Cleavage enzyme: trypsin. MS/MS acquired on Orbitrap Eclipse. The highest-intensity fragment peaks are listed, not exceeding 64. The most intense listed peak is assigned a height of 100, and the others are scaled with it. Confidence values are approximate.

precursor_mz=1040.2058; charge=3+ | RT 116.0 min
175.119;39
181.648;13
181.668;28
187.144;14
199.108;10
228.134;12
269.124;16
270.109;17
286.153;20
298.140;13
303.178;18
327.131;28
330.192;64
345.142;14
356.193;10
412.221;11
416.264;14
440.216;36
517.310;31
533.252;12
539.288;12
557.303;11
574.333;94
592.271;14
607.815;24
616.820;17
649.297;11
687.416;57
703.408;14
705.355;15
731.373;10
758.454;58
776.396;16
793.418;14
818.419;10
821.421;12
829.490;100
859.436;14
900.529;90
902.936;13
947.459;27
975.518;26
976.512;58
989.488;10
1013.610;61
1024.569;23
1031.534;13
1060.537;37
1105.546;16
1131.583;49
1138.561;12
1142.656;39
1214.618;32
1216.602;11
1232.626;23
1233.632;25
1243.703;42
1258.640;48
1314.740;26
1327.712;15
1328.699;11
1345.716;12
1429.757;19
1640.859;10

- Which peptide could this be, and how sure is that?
  AGVQPLHDELATIDSAADATELAAALGTLQR (99%)

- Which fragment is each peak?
  m/z 175.12: y1
m/z 228.13: b3
m/z 286.15: y2-NH3
m/z 303.18: y2
m/z 345.14: internal DSAA
m/z 356.19: b4
m/z 416.26: y3
m/z 517.31: y4
m/z 557.30: y5-NH3
m/z 574.33: y5
m/z 592.27: internal PLHDE
m/z 607.82: b12-H2O++
m/z 616.82: b12++
m/z 687.42: y6
m/z 705.36: internal PLHDEL
m/z 758.45: y7
m/z 818.42: b8
m/z 821.42: y17-NH3++
m/z 829.49: y8
m/z 900.53: y9
m/z 902.94: b18++
m/z 947.46: b9
m/z 1013.61: y10
m/z 1060.54: b10
m/z 1131.58: b11
m/z 1142.66: y11
m/z 1214.62: b12-H2O
m/z 1216.60: b25++
m/z 1232.63: b12
m/z 1233.63: b12 isotope
m/z 1243.70: y12
m/z 1314.74: y13
m/z 1327.71: b13-H2O
m/z 1328.70: b13-NH3
m/z 1345.72: b13
m/z 1429.76: y14
m/z 1640.86: y17-H2O